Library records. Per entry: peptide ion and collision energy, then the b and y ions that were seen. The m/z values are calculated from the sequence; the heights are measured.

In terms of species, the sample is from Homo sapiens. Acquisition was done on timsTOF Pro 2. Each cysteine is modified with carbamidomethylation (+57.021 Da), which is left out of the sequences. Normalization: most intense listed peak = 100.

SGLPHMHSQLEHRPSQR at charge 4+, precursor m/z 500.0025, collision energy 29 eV
390.715:49 = y6++
424.198:14 = b8++
455.236:54 = y7++
487.262:21 = y4+
511.778:44 = y8++
575.807:24 = y9++
619.323:49 = y10++
687.853:100 = y11++
753.373:55 = y12++
821.903:43 = y13++

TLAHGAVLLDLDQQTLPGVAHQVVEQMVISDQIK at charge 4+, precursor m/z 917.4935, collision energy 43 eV
260.197:96 = y2+
423.235:100 = b4+
480.257:46 = b5+
496.282:90 = b10++
551.294:45 = b6+
590.314:51 = y5+
595.808:7 = y10++
650.362:65 = b7+
703.398:82 = y6+
738.396:77 = b14++
763.446:45 = b8+
802.467:56 = y7+
876.530:84 = b9+
933.507:10 = y8+
989.525:71 = y18++
1046.067:86 = y19++
1096.591:70 = y20++
1104.641:15 = b11+
1160.620:70 = y21++
1219.668:49 = b12+
1347.727:18 = b13+
1452.760:7 = y26++

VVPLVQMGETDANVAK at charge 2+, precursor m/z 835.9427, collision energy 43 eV
409.281:100 = b4+
431.261:40 = y4+
502.298:76 = y5+
508.349:66 = b5+
617.325:31 = y6+
636.408:41 = b6+
718.373:31 = y7+
767.448:7 = b7+
824.470:25 = b8+
847.416:17 = y8+
904.437:94 = y9+
1035.478:96 = y10+
1163.536:39 = y11+
1262.604:53 = y12+
1472.741:17 = y14+

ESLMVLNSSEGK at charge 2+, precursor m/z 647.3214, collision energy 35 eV
420.209:100 = y4+
621.284:78 = y6+
734.368:89 = y7+
833.436:73 = y8+
1164.593:12 = y11+

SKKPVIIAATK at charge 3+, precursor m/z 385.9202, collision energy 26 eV
248.160:77 = y2+
270.679:36 = b5++
319.198:34 = y3+
344.229:20 = b3+
390.235:25 = y4+
406.766:3 = y8++
441.282:18 = b4+
503.319:100 = y5+
540.350:47 = b5+
616.403:26 = y6+
653.434:27 = b6+
715.471:21 = y7+
812.524:10 = y8+

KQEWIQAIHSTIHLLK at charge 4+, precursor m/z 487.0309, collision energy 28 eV
257.161:72 = b2+
260.197:52 = y2+
386.203:84 = b3+
474.785:89 = y8++
510.340:85 = y4+
566.846:73 = y10++
572.283:59 = b4+
623.424:49 = y5+
630.875:77 = y11++
685.367:100 = b5+
718.388:67 = b12++
724.472:54 = y6+
780.456:60 = y13++
811.504:44 = y7+
813.425:66 = b6+
884.462:18 = b7+
948.562:81 = y8+
997.547:37 = b8+
1061.647:45 = y9+

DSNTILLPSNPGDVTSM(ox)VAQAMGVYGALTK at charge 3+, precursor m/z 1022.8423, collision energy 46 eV
418.157:51 = b4+
489.303:73 = y5+
531.241:58 = b5+
644.325:70 = b6+
652.366:81 = y6+
757.409:38 = b7+
808.456:25 = y8+
939.497:49 = y9+
941.494:90 = b9+
1006.495:100 = y20++
1010.534:56 = y10+
1138.593:18 = y11+
1155.559:60 = y23++
1212.101:54 = y24++
1268.643:81 = y25++
1308.698:55 = y13+

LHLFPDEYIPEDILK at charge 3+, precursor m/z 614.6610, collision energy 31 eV
357.705:43 = y6++
364.234:23 = b3+
488.308:23 = y4+
511.303:34 = b4+
608.355:33 = b5+
617.350:21 = y5+
714.403:100 = y6+
723.382:43 = b6+
827.487:22 = y7+
852.425:40 = b7+
990.551:35 = y8+
1015.488:25 = b8+
1128.572:28 = b9+